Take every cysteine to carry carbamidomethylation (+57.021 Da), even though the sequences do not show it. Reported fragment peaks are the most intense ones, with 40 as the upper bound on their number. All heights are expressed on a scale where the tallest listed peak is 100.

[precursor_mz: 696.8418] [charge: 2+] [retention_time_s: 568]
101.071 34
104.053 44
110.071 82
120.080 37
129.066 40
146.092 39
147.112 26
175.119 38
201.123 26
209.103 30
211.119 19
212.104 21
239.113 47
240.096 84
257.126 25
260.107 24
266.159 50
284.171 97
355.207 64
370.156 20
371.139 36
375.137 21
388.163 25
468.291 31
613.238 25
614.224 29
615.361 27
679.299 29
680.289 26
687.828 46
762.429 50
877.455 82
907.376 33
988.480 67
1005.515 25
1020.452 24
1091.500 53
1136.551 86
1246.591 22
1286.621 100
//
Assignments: 147.112 [y1 +K] | 284.171 [y2 +H] | 355.207 [y3 +A] | 468.291 [y4 +L] | 615.361 [y5 +F] | 762.429 [y6 +F] | 877.455 [y7 +D] | 1005.515 [y8 +Q] | 1136.551 [y9 +M] | 257.126 [b2 +QQ] | 388.163 [b3 +M] | 266.159 [y2-H2O] | 988.480 [y8-NH3] | 239.113 [b2-H2O] | 240.096 [b2-NH3] | 370.156 [b3-H2O] | 371.139 [b3-NH3] | 613.238 [b5-H2O] | 614.224 [b5-NH3] | 907.376 [b7-H2O] | 1020.452 [b8-H2O] | 1091.500 [b9-H2O] | 101.071 [a1] | 687.828 [p-H2O++] | 209.103 [internal AH] | 260.107 [internal QM] | 104.053 [immonium M] | 110.071 [immonium H] | 120.080 [immonium F]
Proposed sequence: QQMQDFFLAHK [99%]
Modified residues: none
Calculated monoisotopic mass: 1391.6656 Da
Share of listed intensity explained: 77%
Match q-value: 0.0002
Observed mass: 1391.669 Da
Order taken from the database: none

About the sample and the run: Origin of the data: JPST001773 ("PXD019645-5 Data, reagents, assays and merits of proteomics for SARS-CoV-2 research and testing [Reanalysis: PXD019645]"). Cleaved with trypsin. Acquired on Orbitrap Fusion Lumos.